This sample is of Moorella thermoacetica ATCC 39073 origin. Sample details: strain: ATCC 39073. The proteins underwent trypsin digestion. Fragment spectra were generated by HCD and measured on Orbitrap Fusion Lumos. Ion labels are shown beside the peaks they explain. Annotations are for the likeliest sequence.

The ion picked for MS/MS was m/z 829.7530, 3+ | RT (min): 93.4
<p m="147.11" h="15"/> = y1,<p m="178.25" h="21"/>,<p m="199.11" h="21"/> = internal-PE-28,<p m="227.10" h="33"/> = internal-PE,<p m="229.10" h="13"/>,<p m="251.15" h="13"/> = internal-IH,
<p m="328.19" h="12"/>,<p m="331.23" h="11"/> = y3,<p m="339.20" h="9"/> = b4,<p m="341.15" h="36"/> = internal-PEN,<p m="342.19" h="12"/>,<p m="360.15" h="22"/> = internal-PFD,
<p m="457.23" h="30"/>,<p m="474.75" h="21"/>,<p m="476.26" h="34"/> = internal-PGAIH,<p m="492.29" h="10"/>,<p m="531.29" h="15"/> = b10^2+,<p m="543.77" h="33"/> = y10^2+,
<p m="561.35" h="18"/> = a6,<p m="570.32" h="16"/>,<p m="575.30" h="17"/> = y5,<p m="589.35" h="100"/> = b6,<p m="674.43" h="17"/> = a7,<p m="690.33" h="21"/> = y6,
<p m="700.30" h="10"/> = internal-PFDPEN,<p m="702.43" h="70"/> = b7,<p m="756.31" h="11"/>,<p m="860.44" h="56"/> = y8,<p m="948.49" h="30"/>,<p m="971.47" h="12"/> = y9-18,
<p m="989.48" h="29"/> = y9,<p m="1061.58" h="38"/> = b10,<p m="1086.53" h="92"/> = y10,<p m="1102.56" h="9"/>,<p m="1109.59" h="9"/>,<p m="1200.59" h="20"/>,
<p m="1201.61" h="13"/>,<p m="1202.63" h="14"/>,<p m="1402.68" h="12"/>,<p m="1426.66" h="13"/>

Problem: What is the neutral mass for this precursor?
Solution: 2486.237 Da, where the mass equals 3 times (m/z − 1.00728).

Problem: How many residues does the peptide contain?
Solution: It contains 23 residues.

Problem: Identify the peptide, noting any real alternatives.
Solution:
1. IPGAIHIPFDPENPEGLDEDALK - confident